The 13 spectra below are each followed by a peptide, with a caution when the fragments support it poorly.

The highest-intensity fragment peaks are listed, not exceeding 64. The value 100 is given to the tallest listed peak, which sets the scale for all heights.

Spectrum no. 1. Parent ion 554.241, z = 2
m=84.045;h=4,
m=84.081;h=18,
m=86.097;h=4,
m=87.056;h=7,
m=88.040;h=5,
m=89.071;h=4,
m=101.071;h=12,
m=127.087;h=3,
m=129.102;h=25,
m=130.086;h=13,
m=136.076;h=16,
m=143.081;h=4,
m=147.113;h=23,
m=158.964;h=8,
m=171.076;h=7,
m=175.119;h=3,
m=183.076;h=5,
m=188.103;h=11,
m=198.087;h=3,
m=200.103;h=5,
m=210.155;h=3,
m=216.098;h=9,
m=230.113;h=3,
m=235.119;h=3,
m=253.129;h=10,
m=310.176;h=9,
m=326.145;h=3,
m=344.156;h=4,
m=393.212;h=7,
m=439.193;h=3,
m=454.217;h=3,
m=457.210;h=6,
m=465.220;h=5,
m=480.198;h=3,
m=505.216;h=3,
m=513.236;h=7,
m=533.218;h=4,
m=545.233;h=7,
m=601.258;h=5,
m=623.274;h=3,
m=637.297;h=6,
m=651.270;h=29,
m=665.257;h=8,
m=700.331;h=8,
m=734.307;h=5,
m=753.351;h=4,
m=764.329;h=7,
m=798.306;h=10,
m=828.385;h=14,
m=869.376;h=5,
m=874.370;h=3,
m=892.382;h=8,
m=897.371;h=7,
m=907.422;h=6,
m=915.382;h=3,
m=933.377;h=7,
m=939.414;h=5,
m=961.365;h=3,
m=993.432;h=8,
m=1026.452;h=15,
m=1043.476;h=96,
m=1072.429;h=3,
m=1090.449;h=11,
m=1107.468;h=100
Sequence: NTQVADM[Oxidation]YK + a sodium ion in place of a proton (+21.982 Da) (site open) - probable
Organism: Candidatus Nitrosocaldus
Peaks accounted for: 84.05 imm Q-NH3, 84.08 imm K-NH3, 87.06 a1, 101.07 imm Q, 129.10 y1-H2O, 130.09 y1-NH3, 136.08 imm Y, 147.11 y1, 188.10 a2, 198.09 b2-H2O, 216.10 b2, 310.18 y2, 326.15 b3-H2O, 344.16 b3, 393.21 y3-CH4SO, 457.21 y3, 545.23 precursor-H2O 2+, 601.26 y5-CH4SO, 623.27 a6, 651.27 b6, 665.26 y5, 700.33 y6-CH4SO, 734.31 b7-CH4SO, 764.33 y6, 798.31 b7, 828.39 y7-CH4SO, 874.37 y7-H2O, 892.38 y7, 897.37 b8-CH4SO, 933.38 a8, 961.37 b8, 993.43 y8, 1107.47 precursor

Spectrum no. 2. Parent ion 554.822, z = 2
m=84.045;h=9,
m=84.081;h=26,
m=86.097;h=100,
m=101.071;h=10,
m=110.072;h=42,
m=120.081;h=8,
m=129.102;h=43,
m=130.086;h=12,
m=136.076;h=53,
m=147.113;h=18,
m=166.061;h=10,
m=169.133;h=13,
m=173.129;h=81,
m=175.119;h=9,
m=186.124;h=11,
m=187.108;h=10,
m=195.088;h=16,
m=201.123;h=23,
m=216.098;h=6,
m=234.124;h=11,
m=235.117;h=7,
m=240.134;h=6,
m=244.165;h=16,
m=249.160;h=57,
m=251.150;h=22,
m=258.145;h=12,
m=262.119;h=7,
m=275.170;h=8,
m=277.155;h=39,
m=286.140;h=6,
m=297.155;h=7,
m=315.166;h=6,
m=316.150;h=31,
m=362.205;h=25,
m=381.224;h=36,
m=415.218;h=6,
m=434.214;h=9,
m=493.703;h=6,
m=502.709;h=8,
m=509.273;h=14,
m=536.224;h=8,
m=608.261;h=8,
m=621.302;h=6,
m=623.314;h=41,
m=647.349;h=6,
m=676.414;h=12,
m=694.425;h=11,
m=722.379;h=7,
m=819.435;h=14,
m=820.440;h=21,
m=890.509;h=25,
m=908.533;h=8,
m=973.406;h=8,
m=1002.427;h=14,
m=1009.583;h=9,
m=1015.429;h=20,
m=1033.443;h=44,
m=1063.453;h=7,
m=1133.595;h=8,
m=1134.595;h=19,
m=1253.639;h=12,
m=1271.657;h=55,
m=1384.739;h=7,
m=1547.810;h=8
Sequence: no peptide assigned

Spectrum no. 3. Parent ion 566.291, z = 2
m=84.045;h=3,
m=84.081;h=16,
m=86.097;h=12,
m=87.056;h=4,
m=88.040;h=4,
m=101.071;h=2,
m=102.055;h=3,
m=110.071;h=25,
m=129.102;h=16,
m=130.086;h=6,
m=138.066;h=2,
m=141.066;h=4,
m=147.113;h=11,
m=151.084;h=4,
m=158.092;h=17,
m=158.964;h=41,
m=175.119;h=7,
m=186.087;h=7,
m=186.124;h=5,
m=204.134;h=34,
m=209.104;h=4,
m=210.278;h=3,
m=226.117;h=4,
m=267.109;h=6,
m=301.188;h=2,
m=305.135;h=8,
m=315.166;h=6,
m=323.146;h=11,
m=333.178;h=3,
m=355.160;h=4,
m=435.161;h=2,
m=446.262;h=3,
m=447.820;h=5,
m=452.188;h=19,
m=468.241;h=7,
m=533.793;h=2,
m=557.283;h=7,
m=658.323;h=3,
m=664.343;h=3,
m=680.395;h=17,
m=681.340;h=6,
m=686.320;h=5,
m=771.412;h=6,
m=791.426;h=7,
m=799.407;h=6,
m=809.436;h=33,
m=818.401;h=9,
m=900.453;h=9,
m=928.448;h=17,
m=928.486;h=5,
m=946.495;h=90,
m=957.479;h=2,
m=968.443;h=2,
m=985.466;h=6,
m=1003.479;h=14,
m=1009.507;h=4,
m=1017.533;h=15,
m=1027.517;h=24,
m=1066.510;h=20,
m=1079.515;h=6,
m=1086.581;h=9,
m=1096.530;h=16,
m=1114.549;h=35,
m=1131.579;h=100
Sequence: no confident match

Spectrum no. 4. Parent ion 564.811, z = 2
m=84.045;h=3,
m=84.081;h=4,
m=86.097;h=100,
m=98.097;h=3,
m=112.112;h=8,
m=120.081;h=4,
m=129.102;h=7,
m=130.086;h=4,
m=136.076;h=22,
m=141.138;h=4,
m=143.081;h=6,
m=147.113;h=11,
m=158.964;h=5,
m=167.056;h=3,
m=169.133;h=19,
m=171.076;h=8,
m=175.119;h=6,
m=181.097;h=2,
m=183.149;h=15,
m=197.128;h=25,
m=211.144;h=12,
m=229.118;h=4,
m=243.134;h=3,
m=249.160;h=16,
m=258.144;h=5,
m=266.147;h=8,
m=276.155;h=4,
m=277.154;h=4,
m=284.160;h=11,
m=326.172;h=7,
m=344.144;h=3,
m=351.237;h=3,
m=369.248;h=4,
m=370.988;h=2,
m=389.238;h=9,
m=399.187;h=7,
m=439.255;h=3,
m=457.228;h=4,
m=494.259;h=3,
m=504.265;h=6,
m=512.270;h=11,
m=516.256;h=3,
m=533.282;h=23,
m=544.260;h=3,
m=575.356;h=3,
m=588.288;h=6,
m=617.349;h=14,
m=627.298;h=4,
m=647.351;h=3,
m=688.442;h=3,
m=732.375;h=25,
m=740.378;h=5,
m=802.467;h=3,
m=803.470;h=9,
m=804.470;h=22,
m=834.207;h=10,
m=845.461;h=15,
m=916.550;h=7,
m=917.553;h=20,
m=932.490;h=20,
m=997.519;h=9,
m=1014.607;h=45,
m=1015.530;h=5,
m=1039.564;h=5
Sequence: unidentified

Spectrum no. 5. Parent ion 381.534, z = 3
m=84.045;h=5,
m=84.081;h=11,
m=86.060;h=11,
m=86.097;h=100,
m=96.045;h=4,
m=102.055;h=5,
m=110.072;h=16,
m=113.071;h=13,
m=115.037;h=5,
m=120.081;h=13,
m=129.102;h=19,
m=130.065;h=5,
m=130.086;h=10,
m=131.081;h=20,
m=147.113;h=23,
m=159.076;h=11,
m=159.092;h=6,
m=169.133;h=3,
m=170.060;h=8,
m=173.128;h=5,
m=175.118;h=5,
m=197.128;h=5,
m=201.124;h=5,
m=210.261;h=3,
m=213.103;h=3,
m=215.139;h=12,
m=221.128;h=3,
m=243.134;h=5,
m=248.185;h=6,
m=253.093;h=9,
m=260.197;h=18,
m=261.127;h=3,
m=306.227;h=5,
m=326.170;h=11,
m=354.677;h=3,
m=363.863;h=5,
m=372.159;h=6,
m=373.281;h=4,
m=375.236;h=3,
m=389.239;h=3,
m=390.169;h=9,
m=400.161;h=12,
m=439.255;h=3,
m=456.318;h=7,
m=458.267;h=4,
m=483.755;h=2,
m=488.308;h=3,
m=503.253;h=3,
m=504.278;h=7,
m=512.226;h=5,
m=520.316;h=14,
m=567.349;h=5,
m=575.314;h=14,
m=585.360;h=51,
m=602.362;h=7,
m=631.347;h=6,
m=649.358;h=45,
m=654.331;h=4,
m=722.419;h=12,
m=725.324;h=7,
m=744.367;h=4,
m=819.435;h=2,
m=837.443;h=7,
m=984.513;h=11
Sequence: GTFDHPVEIK - secure
PTMs: none
Molecular formula: C52H79N13O16
Monoisotopic mass: 1141.5768 Da
Explained intensity: 62%
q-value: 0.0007
Organism: Candidatus Nitrosocaldus
Peaks accounted for: 84.05 imm E-H2O, 84.08 imm K-NH3, 86.10 imm L/I, 102.06 imm E, 110.07 imm H, 120.08 imm F, 129.10 y1-H2O, 130.09 y1-NH3, 131.08 a2, 147.11 y1, 159.08 b2, 169.13 internal PV-CO, 197.13 internal PV, 215.14 internal EI-CO, 243.13 internal EI, 253.09 internal DH, 260.20 y2, 326.17 internal PVE, 389.24 y3, 400.16 internal FDH, 439.26 internal PVEI, 483.76 y8-H2O 2+, 488.31 y4, 567.35 y5-H2O, 585.36 y5, 722.42 y6, 819.44 y7-H2O, 837.44 y7, 984.51 y8

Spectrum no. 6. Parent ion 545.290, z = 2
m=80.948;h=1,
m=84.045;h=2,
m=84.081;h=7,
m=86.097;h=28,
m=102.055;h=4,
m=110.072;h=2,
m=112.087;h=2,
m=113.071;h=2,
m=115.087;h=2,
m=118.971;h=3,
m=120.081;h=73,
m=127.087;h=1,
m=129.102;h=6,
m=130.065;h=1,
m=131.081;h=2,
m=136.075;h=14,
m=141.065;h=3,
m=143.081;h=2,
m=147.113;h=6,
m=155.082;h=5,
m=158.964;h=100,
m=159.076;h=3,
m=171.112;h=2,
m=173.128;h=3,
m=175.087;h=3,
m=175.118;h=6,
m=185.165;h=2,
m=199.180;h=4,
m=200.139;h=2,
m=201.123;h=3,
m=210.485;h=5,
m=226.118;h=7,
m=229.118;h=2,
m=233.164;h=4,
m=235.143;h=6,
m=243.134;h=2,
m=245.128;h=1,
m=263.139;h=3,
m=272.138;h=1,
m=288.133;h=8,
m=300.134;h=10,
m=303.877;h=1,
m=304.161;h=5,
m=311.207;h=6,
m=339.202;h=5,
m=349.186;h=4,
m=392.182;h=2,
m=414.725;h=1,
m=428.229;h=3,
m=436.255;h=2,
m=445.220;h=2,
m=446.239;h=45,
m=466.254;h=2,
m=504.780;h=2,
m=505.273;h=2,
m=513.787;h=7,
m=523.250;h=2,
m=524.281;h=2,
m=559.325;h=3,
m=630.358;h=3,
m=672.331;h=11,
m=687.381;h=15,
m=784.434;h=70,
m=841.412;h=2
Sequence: GTFPGAIPW[Oxidation]K - favoured
Peaks accounted for: 84.08 imm K-NH3, 86.10 imm L/I, 120.08 imm F, 127.09 internal PG-CO, 129.10 y1-H2O, 131.08 a2, 141.07 b2-H2O, 147.11 y1, 155.08 internal PG, 159.08 b2, 226.12 internal PGA, 245.13 internal FP, 272.14 internal PW[Oxidation]-CO, 288.13 b3-H2O, 300.13 internal PW[Oxidation], 339.20 internal PGAI, 349.19 y2, 428.23 y3-H2O, 436.26 internal PGAIP, 446.24 y3, 466.25 y8 2+, 559.33 y4, 630.36 y5, 687.38 y6, 784.43 y7

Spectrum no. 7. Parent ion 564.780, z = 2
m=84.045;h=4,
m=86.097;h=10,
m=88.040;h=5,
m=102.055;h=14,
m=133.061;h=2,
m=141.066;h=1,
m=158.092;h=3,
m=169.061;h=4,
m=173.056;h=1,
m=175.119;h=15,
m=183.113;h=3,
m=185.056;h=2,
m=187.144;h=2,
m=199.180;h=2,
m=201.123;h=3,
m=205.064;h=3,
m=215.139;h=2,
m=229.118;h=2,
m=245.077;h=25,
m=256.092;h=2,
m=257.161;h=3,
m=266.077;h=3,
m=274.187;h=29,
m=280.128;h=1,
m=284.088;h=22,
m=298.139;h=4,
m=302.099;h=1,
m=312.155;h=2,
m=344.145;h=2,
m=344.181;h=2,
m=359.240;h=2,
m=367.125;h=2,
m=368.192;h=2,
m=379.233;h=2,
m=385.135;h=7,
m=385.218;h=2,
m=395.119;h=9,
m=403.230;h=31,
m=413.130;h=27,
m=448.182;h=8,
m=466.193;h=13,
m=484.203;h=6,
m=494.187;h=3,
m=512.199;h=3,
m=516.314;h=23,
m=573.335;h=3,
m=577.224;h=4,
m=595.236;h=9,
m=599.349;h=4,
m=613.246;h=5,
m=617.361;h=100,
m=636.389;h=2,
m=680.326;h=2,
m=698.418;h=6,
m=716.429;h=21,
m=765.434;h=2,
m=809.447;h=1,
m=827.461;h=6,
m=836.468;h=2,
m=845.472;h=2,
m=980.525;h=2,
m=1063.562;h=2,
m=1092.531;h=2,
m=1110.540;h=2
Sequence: EGDE[Dehydrated]VTIEVR - outside chance; or E[Dehydrated]GDEVTIEVR - outside chance; or EGD[Dehydrated]EVTIEVR - outside chance
Organism: Candidatus Nitrosocaldus
Peaks accounted for for the leading candidate: 84.05 imm E-H2O, 86.10 imm L/I, 88.04 imm D, 102.06 a1, 158.09 y1-NH3, 169.06 b2-H2O, 173.06 internal GD, 175.12 y1, 183.11 internal VT-H2O, 187.14 internal TI-CO, 201.12 internal VT, 215.14 internal TI, 229.12 internal EV, 257.16 y2-NH3, 274.19 y2, 284.09 b3-H2O, 302.10 b3, 312.16 internal E[Dehydrated]VT, 344.18 internal TIE, 385.14 a4, 385.22 y3-H2O, 395.12 b4-H2O, 403.23 y3, 413.13 b4, 484.20 a5, 494.19 b5-H2O, 512.20 b5, 516.31 y4, 595.24 b6-H2O, 599.35 y5-H2O, 613.25 b6, 617.36 y5, 698.42 y6-H2O, 716.43 y6, 809.45 y7-H2O, 827.46 y7

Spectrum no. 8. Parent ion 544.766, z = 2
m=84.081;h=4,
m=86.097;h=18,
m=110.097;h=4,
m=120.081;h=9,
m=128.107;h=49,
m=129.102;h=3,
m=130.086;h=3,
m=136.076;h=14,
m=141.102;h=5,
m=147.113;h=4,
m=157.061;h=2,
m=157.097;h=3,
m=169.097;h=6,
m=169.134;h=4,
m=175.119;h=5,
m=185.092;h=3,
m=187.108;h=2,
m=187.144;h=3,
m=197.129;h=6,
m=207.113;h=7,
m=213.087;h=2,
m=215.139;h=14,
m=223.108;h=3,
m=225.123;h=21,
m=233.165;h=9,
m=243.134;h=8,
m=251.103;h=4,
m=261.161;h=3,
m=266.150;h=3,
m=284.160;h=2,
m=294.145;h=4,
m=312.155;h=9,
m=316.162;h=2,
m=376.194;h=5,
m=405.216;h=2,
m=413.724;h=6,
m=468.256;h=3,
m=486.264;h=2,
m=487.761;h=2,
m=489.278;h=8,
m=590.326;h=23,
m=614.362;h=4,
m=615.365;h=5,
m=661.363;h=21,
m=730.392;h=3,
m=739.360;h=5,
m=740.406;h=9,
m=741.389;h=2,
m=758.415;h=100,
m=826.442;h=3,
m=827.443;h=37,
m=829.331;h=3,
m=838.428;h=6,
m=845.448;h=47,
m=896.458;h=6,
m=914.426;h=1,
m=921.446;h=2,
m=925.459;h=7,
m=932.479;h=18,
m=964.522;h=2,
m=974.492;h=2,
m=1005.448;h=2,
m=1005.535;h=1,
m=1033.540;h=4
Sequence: YSVVEDNLK with a sodium ion in place of a proton (+21.982 Da); the site is not settled - uncertain
Peaks accounted for: 84.08 imm K-NH3, 86.10 imm L/I, 129.10 y1-H2O, 130.09 y1-NH3, 136.08 imm Y, 147.11 y1, 223.11 a2, 251.10 b2, 739.36 y6, 829.33 b7, 838.43 y7, 925.46 y8

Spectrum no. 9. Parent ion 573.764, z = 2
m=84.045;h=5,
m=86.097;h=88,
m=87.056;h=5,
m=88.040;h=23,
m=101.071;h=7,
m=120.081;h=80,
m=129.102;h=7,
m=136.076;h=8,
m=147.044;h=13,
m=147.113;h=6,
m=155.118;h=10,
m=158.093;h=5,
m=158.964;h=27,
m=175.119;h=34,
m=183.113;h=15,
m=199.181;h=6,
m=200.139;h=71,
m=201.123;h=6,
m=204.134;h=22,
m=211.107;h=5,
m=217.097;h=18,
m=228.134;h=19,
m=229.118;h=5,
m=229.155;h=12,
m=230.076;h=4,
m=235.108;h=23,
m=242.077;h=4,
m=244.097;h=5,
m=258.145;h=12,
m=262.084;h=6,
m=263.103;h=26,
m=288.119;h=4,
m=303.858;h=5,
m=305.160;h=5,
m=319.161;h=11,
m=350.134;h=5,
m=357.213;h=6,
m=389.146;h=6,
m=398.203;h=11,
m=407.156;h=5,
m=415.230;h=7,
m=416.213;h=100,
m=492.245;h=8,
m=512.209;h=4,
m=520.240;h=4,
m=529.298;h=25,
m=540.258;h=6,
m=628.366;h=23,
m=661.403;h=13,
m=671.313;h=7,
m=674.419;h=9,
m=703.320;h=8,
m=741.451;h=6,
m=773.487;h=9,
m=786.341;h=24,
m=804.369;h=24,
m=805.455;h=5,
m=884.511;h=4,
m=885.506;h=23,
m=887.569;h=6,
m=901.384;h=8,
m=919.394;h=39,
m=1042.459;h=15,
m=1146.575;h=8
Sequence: NLDTYFW[Dioxidation]R - probable
PTMs: dioxidation on W7
Molecular formula: C53H71N13O16
Monoisotopic mass: 1145.5142 Da
Explained intensity: 41%
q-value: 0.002
Organism: Candidatus Nitrosocaldus
Peaks accounted for: 86.10 imm L/I, 87.06 a1, 88.04 imm D, 120.08 imm F, 136.08 imm Y, 158.09 y1-NH3, 175.12 y1, 200.14 a2, 211.11 b2-NH3, 228.13 b2, 540.26 y3, 703.32 y4, 804.37 y5, 901.38 y6-H2O, 919.39 y6

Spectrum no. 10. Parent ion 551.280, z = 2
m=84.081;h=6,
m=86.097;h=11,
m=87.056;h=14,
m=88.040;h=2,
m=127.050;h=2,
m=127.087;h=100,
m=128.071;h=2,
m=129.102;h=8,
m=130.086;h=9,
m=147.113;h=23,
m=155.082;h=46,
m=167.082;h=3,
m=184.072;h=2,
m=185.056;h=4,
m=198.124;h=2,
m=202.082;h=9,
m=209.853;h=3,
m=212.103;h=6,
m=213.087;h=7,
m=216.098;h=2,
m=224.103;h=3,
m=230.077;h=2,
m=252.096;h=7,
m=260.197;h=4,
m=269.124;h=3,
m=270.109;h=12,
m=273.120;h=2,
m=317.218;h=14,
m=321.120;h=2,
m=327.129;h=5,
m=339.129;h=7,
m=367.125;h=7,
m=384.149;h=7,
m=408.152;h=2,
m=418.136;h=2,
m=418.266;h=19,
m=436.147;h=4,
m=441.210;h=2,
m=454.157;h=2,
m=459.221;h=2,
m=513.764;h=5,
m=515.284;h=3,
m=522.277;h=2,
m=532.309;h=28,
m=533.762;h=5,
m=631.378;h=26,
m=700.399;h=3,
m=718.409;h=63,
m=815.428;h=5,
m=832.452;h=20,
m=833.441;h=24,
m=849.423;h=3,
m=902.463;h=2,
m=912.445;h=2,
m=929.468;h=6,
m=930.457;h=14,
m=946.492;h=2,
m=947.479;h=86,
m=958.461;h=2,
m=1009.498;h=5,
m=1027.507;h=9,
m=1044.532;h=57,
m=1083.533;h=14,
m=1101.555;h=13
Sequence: GPN[Deamidated]NSVNTGIK - uncertain; or GPNN[Deamidated]SVNTGIK - uncertain
Organism: Candidatus Nitrosocaldus
Peaks accounted for for the leading candidate: 84.08 imm K-NH3, 86.10 imm L/I, 87.06 imm N, 127.09 a2, 129.10 y1-H2O, 130.09 y1-NH3, 147.11 y1, 155.08 b2, 184.07 internal NS-H2O, 202.08 internal NS, 213.09 internal PN[Deamidated], 216.10 internal NT, 230.08 internal N[Deamidated]N, 252.10 b3-H2O, 260.20 y2, 270.11 b3, 273.12 internal NTG, 317.22 y3, 327.13 internal PN[Deamidated]N, 367.13 b4-NH3, 384.15 b4, 418.27 y4, 454.16 b5-NH3, 513.76 y10-H2O 2+, 515.28 y5-NH3, 532.31 y5, 631.38 y6, 700.40 y7-H2O, 718.41 y7, 815.43 y8-NH3, 832.45 y8, 929.47 y9-H2O, 930.46 y9-NH3, 947.48 y9, 1027.51 y10-NH3, 1044.53 y10, 1101.56 precursor

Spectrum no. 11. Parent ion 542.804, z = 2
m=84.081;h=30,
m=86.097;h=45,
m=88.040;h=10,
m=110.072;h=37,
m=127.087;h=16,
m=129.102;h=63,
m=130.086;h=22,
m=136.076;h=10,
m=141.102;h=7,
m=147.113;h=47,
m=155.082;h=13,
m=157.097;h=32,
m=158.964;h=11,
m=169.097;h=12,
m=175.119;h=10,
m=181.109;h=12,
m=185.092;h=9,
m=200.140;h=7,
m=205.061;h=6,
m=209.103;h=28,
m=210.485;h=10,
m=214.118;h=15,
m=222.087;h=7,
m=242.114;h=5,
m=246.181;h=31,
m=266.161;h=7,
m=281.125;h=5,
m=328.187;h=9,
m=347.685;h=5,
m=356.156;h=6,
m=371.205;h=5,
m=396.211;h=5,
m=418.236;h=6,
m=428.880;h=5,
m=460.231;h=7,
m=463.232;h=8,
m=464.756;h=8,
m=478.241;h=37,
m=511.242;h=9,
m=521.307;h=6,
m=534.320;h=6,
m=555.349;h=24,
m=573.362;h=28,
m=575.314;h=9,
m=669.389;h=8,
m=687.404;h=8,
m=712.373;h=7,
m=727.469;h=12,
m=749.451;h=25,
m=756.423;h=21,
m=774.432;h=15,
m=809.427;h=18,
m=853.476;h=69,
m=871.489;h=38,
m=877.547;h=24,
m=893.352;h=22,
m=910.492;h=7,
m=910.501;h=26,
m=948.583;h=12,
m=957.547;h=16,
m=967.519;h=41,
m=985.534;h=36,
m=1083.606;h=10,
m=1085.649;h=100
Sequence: VGGPSNP[Oxidation]TLVK - favoured
Peaks accounted for: 84.08 imm K-NH3, 86.10 imm L/I, 127.09 internal GP-CO, 129.10 a2, 130.09 y1-NH3, 147.11 y1, 155.08 internal GP, 157.10 b2, 185.09 internal PS, 214.12 b3, 242.11 internal GPS, 246.18 y2, 328.19 internal P[Oxidation]TL, 356.16 internal GPSN, 464.76 y9 2+, 555.35 y5-H2O, 573.36 y5, 669.39 y6-H2O, 687.40 y6, 756.42 y7-H2O, 774.43 y7, 853.48 y8-H2O, 871.49 y8, 910.50 y9-H2O, 967.52 y10-H2O, 985.53 y10

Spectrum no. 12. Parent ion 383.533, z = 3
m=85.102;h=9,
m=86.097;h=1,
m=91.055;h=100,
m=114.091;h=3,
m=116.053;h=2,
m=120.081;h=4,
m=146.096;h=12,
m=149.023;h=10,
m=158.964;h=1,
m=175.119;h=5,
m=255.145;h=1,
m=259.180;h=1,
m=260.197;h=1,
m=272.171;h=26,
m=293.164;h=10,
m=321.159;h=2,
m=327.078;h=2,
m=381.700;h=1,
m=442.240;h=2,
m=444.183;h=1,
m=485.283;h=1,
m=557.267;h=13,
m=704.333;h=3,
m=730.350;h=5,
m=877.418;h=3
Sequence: [Delta:H(2)C(2)]-FFIRGDDPR - favoured
Peaks accounted for: 86.10 imm L/I, 120.08 imm F, 146.10 a1, 175.12 y1, 255.15 y2-NH3, 272.17 y2, 293.16 a2, 321.16 b2, 381.70 b6 2+, 442.24 internal IRGD, 444.18 internal RGDD, 877.42 b7

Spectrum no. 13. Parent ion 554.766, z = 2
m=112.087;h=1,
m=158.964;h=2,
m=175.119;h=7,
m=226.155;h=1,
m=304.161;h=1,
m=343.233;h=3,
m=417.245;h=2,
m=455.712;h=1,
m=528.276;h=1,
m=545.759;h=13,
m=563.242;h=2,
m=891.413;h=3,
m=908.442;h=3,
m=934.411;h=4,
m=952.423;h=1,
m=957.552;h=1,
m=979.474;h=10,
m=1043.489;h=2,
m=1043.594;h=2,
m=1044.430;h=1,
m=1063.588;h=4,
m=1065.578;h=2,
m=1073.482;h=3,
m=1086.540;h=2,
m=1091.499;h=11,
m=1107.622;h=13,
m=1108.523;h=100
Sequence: EAPKDEIER with a sodium ion in place of a proton (+21.982 Da) (unlocalised) - probable
Organism: Candidatus Nitrosocaldus
Peaks accounted for: 112.09 imm R-NH3, 175.12 y1, 304.16 y2, 417.25 y3, 528.28 y4-H2O, 545.76 precursor-H2O 2+, 563.24 b5, 891.41 y7-NH3, 908.44 y7, 934.41 b8, 979.47 y8, 1108.52 precursor

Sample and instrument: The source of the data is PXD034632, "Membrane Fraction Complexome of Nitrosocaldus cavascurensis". The analysed material came from Candidatus Nitrosocaldus cavascurensis. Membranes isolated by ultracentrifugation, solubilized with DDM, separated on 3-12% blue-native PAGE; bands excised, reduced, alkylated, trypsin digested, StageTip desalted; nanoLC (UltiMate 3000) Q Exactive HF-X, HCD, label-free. The digesting enzyme was trypsin. These are deconvoluted peaks, so an ion of higher charge, the precursor included, can appear at its 1+ m/z.